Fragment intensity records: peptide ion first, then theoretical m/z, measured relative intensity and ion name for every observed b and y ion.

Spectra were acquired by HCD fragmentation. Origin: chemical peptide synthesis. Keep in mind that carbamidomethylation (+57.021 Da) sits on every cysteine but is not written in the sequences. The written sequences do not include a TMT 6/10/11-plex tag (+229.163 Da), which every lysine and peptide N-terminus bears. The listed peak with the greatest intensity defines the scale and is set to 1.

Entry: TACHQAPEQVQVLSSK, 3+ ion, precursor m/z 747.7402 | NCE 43
1124.536(0.02) b8
989.619(0.04) y7
898.440(0.30) b6
890.551(0.11) y6
827.403(0.49) b5
762.492(0.22) y5
740.364(0.01) b11++
699.345(0.56) b4
676.335(0.03) b10++
663.424(0.54) y4
626.801(0.15) b9++
562.771(0.18) b8++
562.286(0.75) b3
550.340(0.71) y3
498.250(0.03) b7++
463.308(0.36) y2
449.724(0.58) b6++
414.205(1.00) b5++
402.255(0.28) b2
376.276(0.40) y1
350.176(0.26) b4++
331.218(0.15) b1

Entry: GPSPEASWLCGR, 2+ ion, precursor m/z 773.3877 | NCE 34
1259.584(0.14) y11
1162.531(0.05) y10
1154.604(0.07) b9
1075.499(0.18) y9
1041.520(0.14) b8
978.446(0.03) y8
855.441(0.22) b7
849.404(0.20) y7
778.366(0.07) y6
768.409(0.13) b6
697.372(0.19) b5
691.334(0.06) y5
538.253(0.04) y9++
505.255(0.05) y4
471.276(0.20) b3
392.171(0.05) y3
384.244(0.03) b2
287.192(0.31) b1
232.140(0.06) y2
175.119(1.00) y1

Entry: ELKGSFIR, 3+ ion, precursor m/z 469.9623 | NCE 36
973.608(0.03) b5
936.583(0.05) y6
617.384(0.42) b7++
579.325(0.10) y5
560.842(1.00) b6++
525.337(0.29) y7++
522.303(0.04) y4
487.308(0.76) b5++
472.297(0.08) b2
468.795(0.07) y6++
443.792(0.15) b4++
435.271(0.03) y3
415.281(0.09) b3++
359.213(0.17) b1
288.203(0.05) y2
175.119(0.92) y1

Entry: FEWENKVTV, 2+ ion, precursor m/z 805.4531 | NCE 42
1233.668(0.07) y8
1104.625(0.08) y7
935.446(0.24) b5
918.546(0.09) y6
821.403(0.37) b4
789.503(0.18) y5
746.914(0.04) b8++
696.390(0.11) b7++
692.361(0.30) b3
675.460(0.14) y4
646.856(0.32) b6++
506.281(1.00) b2
377.239(0.57) b1
219.134(0.02) y2

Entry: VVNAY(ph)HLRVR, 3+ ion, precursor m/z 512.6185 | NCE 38
1207.610(0.02) y9
1108.541(0.03) y8
1106.560(0.01) b7
994.498(0.05) y7
993.476(0.04) b6
923.461(0.04) y6
856.417(0.24) b5
681.368(0.19) b9++
680.431(0.09) y5
631.834(0.39) b8++
613.387(0.61) b4
604.308(0.41) y9++
554.774(0.23) y8++
553.784(0.08) b7++
543.373(0.24) y4
542.350(0.54) b3
497.753(0.30) y7++
497.241(0.40) b6++
462.234(0.12) y6++
430.288(0.21) y3
428.307(0.36) b2
340.719(0.65) y5++
329.239(0.48) b1
274.187(0.46) y2
272.190(0.56) y4++
215.648(0.25) y3++
175.119(1.00) y1

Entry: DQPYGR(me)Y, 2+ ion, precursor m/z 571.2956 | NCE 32
797.394(0.40) y6
790.393(0.15) b5
733.372(0.18) b4
669.336(0.28) y5
572.283(0.09) y4
480.759(0.43) b6++
473.256(0.55) b2
409.219(0.03) y3
352.198(0.02) y2
345.197(1.00) b1
335.171(0.17) y5++
182.081(0.10) y1

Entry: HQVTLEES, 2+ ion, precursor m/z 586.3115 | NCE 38
937.530(0.35) b6
808.488(0.35) b5
695.404(0.88) b4
594.356(0.69) b3
495.288(0.76) b2
469.269(0.20) b6++
404.748(0.20) b5++
367.229(0.47) b1
348.206(1.00) b4++
235.092(0.06) y2
106.050(0.18) y1

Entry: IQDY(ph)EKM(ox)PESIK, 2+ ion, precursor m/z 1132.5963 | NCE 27
1688.801(0.05) b9
1678.853(0.07) y9
1462.705(0.13) b7
1315.670(0.08) b6
1306.781(0.08) y7
961.473(0.07) y11++
958.412(0.20) b5
949.523(0.11) y6
944.962(0.11) b11++
897.443(0.09) y10++
844.904(0.07) b9++
839.930(0.30) y9++
829.369(0.08) b4
802.487(0.97) y5
586.340(0.93) b3
576.392(0.52) y3
489.360(0.18) y2
471.313(0.13) b2
376.276(1.00) y1
343.254(0.31) b1

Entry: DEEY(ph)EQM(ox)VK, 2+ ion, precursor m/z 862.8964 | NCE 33
1380.596(0.02) y8
1349.517(0.06) b8
1250.449(0.08) b7
1122.510(0.05) y6
1103.413(0.18) b6
975.355(0.20) b5
879.481(0.06) y5
846.312(0.14) b4
750.438(0.12) y4
622.380(0.11) y3
603.282(0.31) b3
475.344(0.33) y2
474.240(0.39) b2
376.276(1.00) y1
345.197(0.67) b1

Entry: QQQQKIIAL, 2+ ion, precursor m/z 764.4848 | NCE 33
1170.741(0.06) y8
1042.682(0.03) y7
914.624(0.03) y6
786.565(0.04) y5
742.405(0.05) b4
698.937(0.61) b8++
663.419(1.00) b7++
614.346(0.06) b3
606.877(0.84) b6++
550.335(0.40) b5++
486.287(0.08) b2
358.229(0.17) b1

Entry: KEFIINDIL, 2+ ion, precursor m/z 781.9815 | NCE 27
1318.777(0.01) b7
1089.707(0.02) b5
976.623(0.02) b4
716.434(0.71) b8++
659.892(1.00) b7++
602.379(0.09) b6++
545.357(0.11) b5++
488.815(0.07) b4++
245.186(0.01) y2